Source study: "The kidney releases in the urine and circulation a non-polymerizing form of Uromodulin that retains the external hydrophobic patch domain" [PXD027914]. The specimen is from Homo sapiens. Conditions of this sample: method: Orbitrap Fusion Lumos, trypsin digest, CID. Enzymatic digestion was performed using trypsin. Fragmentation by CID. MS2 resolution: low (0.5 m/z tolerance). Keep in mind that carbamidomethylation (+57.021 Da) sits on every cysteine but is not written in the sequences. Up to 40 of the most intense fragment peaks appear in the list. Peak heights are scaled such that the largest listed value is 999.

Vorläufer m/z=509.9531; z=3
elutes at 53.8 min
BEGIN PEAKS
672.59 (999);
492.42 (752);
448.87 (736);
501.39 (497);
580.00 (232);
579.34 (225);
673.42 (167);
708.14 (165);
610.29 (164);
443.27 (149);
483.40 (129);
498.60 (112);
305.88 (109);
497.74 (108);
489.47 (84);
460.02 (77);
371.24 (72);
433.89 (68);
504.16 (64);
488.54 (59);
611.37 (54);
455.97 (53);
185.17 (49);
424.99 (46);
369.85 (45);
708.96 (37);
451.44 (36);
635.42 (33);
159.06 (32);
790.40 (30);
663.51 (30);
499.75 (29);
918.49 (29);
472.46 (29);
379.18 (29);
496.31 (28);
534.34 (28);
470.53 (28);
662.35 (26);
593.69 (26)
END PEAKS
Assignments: 610.29 y6; 305.88 y6++; 369.85 y7++ +K; 433.89 y8++ +Q; 497.74 y9++ +Q; 579.34 y10++ +Y; 672.59 y11++ +W; 448.87 y11+++; 708.14 y12++ +A; 185.17 b2 +LA; 371.24 b3 +W; 534.34 b4 +Y; 662.35 b5 +Q; 790.40 b6 +Q; 918.49 b7 +K; 460.02 b7++; 496.31 y5-NH3; 489.47 y9-NH3++; 504.16 p-H2O+++; 159.06 imm W; 611.37 y6 M+1
Putative peptide: LAWYQQKPGLAPR (prob. 99%)
Theoretical neutral mass: 1526.8358 Da
Mass error: +1.1 ppm
From protein: Immunoglobulin kappa variable 3D-20 (IGKV3D-20, A0A0C4DH25)
Position in protein: 54-66
Protein's organism: Homo sapiens
Measured neutral mass: 1526.837 Da
Peptide ends: one end was not made by the enzyme